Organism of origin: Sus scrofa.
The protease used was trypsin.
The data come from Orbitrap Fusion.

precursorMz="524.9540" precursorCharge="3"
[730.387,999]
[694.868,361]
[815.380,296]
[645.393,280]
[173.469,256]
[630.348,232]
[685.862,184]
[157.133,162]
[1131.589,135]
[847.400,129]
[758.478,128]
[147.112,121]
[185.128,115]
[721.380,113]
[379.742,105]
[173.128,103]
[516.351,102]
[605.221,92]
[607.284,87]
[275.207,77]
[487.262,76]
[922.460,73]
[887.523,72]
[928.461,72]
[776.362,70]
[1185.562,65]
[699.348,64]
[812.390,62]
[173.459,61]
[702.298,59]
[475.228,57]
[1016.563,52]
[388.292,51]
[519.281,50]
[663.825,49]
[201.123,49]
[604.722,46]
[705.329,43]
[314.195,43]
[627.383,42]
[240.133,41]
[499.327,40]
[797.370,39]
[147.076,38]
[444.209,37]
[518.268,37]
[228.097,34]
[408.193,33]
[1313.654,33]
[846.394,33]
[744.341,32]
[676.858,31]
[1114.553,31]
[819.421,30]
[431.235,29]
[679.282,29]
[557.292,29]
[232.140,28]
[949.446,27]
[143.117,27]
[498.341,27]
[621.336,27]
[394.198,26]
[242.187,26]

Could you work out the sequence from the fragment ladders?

Precursor at m/z 524.9540 and 3+, hence neutral mass 1571.840 Da.

The y series goes from the C-terminus, and its starting value is water plus a proton (19.018):
y1 147.112: +128.094 = K
y2 275.207: +128.095 = K
y3 388.292: +113.085 = L/I
y4 516.351: +128.059 = Q
y5 645.393: +129.042 = E
y6 758.478: +113.085 = L/I
y7 887.523: +129.045 = E
y8 1016.563: +129.040 = E
y9 1131.589: +115.026 = D
From the last y ion to the whole peptide (MH+): 441.26 = residues left unassigned

Reading from the N-terminal end, the b series starts at a proton (1.007):
b2 185.128: +184.121 = a gap that could be A + L/I
b? 557.292: +372.164 = maybe W + W
b? 815.380: +258.088 = maybe E + E
b? 928.461: +113.081 = L/I
b? 1185.562: +257.101 = a gap that could be A + W, or E + Q
Step from the final b ion to the whole peptide (MH+ - H2O): 369.27 = residues left unassigned

The complement of y 1131.589 lies 257.14 from b 185.128: a gap that could be E + K, or R + T

Result: [gap 184.121][gap 257.14]DEELEQLKK, incomplete where a mass is shown. Any L could be I.

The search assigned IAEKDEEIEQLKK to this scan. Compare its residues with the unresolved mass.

Gap 184.121 -> IA (184.121)
Gap 257.14 -> EK (257.138)
Whole peptide: calculated 1571.841 Da, measured 1571.840.

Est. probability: 99%
Explained peaks:
| m/z | ion |
|---|---|
| 147.11 | y1 |
| 157.13 | a2 |
| 185.13 | b2 |
| 242.19 | internal LK |
| 275.21 | y2 |
| 314.20 | y5-H2O 2+ |
| 379.74 | y6 2+ |
| 388.29 | y3 |
| 408.19 | b7 2+ |
| 444.21 | internal AEKD |
| 487.26 | y12 3+ |
| 498.34 | y4-H2O |
| 499.33 | y4-NH3 |
| 516.35 | y4 |
| 519.28 | precursor-NH3 3+ |
| 557.29 | b5 |
| 621.34 | y10-H2O 2+ |
| 627.38 | y5-H2O |
| 630.35 | y10 2+ |
| 645.39 | y5 |
| 685.86 | y11-H2O 2+ |
| 694.87 | y11 2+ |
| 721.38 | y12-H2O 2+ |
| 730.39 | y12 2+ |
| 758.48 | y6 |
| 797.37 | b7-H2O |
| 815.38 | b7 |
| 887.52 | y7 |
| 928.46 | b8 |
| 1016.56 | y8 |
| 1114.55 | y9-NH3 |
| 1131.59 | y9 |
| 1185.56 | b10 |